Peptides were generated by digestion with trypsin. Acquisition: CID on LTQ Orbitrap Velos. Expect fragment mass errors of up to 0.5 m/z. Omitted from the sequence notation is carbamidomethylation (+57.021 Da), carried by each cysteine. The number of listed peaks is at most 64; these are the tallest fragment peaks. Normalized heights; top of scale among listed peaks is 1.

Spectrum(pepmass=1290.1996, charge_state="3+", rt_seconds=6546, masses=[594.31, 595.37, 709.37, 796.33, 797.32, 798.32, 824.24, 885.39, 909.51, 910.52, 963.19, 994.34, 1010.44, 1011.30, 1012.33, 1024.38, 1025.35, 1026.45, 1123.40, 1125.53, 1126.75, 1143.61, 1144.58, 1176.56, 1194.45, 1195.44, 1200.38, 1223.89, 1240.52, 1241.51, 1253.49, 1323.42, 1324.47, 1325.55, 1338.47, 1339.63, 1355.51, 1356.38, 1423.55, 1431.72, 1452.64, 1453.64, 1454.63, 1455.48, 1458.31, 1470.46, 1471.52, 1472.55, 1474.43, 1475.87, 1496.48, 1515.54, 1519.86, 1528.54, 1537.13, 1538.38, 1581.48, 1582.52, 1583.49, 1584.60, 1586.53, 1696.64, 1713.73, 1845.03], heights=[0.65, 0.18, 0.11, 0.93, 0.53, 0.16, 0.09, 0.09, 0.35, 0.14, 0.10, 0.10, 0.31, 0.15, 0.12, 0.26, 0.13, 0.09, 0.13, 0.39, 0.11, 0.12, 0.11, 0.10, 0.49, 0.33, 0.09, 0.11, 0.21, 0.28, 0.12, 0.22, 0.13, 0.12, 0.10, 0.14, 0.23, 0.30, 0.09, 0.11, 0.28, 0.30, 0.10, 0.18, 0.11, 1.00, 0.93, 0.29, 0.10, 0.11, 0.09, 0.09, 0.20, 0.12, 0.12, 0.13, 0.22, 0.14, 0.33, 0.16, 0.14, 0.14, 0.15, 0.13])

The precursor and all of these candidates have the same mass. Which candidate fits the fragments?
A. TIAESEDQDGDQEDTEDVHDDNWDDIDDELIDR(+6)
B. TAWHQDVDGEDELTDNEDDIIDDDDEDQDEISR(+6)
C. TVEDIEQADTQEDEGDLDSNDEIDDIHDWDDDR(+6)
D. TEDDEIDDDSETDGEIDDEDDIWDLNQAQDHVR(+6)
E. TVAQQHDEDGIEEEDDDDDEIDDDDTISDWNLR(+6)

E
Matched b and y ion counts: 3 for A, 4 for B, 2 for C, 4 for D and 23 for E.

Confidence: 0.99
Assignments: y4 (594.31), y5 (709.37), y6 (796.33), y7 (909.51), y8 (1010.44), y9 (1125.53), y10 (1240.52), y11 (1355.51), y12 (1470.46), y13 (1583.49), y24++ (1423.55), b9 (1024.38), b11 (1194.45), b12 (1323.42), b13 (1452.64), b14 (1581.48), b15 (1696.64), b20++ (1143.61), b27++ (1537.13), y11-NH3 or y22++ (1338.47), b27-NH3++ or b27-H2O++ (1528.54), y4 isotope (595.37), y6 isotope (797.32), y7 isotope (910.52), y8 isotope (1011.30), b9 isotope (1025.35), b11 isotope (1195.44), b12 isotope (1324.47), y12 isotope (1471.52), b14 isotope (1582.52), y13 isotope (1584.60)